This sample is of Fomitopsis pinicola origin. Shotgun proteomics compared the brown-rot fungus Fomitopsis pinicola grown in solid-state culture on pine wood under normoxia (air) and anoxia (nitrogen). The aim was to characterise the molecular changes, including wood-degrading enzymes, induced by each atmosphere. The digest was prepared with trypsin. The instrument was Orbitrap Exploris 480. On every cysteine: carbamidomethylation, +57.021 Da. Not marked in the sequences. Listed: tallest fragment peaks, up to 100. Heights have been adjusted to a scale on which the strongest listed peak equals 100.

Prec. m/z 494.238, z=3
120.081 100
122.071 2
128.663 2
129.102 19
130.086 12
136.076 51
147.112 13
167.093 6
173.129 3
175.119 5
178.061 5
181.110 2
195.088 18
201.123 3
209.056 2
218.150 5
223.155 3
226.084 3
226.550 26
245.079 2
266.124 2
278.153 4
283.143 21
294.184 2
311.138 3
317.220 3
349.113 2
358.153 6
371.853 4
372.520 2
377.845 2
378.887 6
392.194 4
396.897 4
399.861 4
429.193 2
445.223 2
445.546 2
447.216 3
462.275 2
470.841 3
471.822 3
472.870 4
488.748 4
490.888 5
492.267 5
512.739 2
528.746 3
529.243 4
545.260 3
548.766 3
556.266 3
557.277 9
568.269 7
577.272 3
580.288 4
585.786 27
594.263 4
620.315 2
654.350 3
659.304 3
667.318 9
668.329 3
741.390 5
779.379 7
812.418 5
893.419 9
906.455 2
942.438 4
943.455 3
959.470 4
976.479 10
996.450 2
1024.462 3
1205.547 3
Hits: {"FYGHAERLDNMK": 0.99}
Identified fragments:
* 147.112 = y1 +K
* 278.153 = y2 +M
* 392.194 = y3 +N
* 620.315 = y5 +LD
* 976.479 = y8 +AER
* 488.748 = y8(2+)
* 557.277 = y9(2+) +H
* 371.853 = y9(3+)
* 585.786 = y10(2+) +G
* 667.318 = y11(2+) +Y
* 311.138 = b2 +FY
* 545.260 = b9(2+)
* 129.102 = y1-H2O
* 130.086 = y1-NH3
* 959.470 = y8-NH3
* 548.766 = y9-NH3(2+)
* 577.272 = y10-NH3(2+)
* 283.143 = a2
* 167.093 = internal GH-CO
* 195.088 = internal GH
* 266.124 = internal GHA
* 358.153 = internal YGH
* 120.081 = immonium F
* 136.076 = immonium Y